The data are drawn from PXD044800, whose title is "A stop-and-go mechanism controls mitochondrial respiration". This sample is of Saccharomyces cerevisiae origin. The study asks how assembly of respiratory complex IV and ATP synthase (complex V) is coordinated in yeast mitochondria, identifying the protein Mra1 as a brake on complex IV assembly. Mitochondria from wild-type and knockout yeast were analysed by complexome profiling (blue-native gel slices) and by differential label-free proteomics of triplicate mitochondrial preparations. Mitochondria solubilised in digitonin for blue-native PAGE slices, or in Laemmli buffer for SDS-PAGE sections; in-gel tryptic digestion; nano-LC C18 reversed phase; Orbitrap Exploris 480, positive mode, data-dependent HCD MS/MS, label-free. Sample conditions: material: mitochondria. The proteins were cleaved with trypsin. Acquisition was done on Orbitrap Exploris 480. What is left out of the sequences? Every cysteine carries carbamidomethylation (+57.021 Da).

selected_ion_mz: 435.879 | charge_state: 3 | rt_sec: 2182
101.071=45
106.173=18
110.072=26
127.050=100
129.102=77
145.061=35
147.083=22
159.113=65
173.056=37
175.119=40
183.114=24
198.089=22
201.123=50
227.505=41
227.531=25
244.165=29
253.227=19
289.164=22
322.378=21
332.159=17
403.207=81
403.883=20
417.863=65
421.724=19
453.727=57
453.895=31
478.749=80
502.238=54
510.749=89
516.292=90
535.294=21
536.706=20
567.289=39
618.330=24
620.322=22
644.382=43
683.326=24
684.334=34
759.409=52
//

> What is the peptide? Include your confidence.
{"GDLNM(+15.99)DKINNR": 0.99}

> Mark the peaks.
145.061: a2; 173.056: b2; 175.119: y1; 289.164: y2; 403.207: y3; 421.724: y7-CH4SO++; 453.727: y7++; 478.749: y8-CH4SO++; 502.238: y8-NH3++; 510.749: y8++; 516.292: y4; 535.294: y9-CH4SO++; 567.289: y9++; 644.382: y5; 759.409: y6